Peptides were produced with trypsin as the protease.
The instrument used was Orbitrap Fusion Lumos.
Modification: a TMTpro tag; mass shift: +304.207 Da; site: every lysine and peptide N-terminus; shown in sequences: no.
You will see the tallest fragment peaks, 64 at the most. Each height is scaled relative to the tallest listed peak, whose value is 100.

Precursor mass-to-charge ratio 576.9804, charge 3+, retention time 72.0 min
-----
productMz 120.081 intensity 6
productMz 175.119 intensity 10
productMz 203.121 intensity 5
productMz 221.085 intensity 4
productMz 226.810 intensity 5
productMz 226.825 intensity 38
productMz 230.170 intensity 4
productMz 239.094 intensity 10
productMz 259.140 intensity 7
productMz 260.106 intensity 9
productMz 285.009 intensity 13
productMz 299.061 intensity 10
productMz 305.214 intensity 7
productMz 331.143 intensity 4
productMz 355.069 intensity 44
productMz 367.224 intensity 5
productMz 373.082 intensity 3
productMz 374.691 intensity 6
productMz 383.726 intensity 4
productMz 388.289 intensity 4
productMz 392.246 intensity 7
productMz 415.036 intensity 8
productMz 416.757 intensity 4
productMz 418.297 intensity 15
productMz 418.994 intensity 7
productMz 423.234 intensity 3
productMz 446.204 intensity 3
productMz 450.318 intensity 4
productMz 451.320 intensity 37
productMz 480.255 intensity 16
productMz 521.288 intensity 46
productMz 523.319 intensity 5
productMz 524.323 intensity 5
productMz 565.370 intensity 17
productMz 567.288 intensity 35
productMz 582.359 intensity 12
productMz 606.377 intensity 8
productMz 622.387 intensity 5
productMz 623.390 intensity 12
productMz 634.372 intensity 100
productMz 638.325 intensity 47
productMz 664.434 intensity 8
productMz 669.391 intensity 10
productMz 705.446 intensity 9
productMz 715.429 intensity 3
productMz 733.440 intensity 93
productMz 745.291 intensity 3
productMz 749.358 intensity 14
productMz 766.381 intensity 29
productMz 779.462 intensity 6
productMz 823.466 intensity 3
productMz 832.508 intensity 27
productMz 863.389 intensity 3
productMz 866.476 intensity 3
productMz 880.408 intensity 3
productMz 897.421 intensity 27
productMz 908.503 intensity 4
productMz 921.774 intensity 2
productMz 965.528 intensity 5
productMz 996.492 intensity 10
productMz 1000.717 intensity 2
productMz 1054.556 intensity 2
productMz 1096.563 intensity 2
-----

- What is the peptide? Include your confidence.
  #1 SELVVMQASGFTR: confident

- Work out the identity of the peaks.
  120.081 → immonium F
175.119 → y1
259.140 → y2-NH3
260.106 → internal MQ
305.214 → whole tag
331.143 → internal MQA
374.691 → y7-H2O^2+
392.246 → b1
423.234 → y3
480.255 → y4
521.288 → b2
567.288 → y5
606.377 → a3
634.372 → b3
638.325 → y6
705.446 → a4
715.429 → b4-H2O
733.440 → b4
749.358 → y7-NH3
766.381 → y7
832.508 → b5
897.421 → y8
996.492 → y9
Probable second peptide in the scan: IFVDEGPSMK (3+), giving y1 451.320, b2 565.370, y2 582.359, b3 664.434, y3 669.391, b4 779.462, y5 823.466, b5 908.503, b6 965.528